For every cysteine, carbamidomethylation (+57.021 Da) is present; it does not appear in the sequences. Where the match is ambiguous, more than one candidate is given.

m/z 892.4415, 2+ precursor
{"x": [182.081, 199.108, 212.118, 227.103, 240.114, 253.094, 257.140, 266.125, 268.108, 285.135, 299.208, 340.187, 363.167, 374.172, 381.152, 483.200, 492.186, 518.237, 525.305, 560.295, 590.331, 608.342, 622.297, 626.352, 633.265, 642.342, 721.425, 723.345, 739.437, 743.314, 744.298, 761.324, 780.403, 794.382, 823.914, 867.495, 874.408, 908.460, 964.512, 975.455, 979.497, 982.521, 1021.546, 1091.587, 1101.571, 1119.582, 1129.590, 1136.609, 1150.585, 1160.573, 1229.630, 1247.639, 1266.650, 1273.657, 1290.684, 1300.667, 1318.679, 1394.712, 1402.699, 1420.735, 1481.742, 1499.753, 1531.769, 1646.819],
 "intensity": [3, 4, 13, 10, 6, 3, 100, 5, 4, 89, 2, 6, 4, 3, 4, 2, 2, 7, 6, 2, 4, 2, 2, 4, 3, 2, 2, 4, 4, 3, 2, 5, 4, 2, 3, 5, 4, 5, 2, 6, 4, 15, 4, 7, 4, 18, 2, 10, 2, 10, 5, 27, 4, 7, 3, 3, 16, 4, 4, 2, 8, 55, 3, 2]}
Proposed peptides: {"HFPELGKTIQDHQAY": 0.99}
Modifications: none; Chemical formula: C81H118N22O24; Intensity explained: 66%; Bond coverage: 12 of 14; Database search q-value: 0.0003; Source protein: Nop domain-containing protein (nol-58, O45012); Protein positions: 188-202; Taxon: Caenorhabditis elegans; Residues whose order the peaks leave open: G6-K7, H12-Q13
Annotation: 182.081 is y1; 199.108 is internal PE-CO; 227.103 is internal PE; 253.094 is internal DH; 257.140 is a2; 266.125 is internal HQ; 285.135 is b2; 299.208 is internal LGK; 340.187 is internal PEL; 363.167 is y3-H2O; 374.172 is internal FPE; 381.152 is internal QDH; 518.237 is y4; 525.305 is internal PELGK; 626.352 is internal PELGKT; 633.265 is y5; 743.314 is y6-H2O; 744.298 is y6-NH3; 761.324 is y6; 823.914 is y14++; 874.408 is y7; 975.455 is y8; 1160.573 is y10; 1266.650 is b11; 1273.657 is y11; 1402.699 is y12; 1481.742 is y13-H2O; 1499.753 is y13; 1531.769 is b13; 1646.819 is y14

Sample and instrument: Taxonomy: Caenorhabditis elegans. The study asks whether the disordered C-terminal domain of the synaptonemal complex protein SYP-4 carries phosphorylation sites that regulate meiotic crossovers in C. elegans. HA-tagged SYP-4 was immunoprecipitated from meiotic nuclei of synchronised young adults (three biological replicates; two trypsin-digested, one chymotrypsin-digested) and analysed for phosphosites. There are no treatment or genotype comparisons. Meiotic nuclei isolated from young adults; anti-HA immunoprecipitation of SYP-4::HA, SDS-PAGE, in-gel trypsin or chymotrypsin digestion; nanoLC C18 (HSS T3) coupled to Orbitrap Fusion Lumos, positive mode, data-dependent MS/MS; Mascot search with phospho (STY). Conditions of this sample: strain: syp-4::ha(ie29); gfp::cosa-1(meIs8); genotype: HA-tagged SYP-4, GFP-tagged COSA-1; material: meiotic nuclei from germline; time: young adult (48 hours after L1); medium: peptone-enriched nematode growth medium with E. coli OP50; treatment: bait: anti-HA antibody (SYP-4::HA); extract: anti-HA immunoprecipitation, in-gel digestion. Enzyme: chymotrypsin.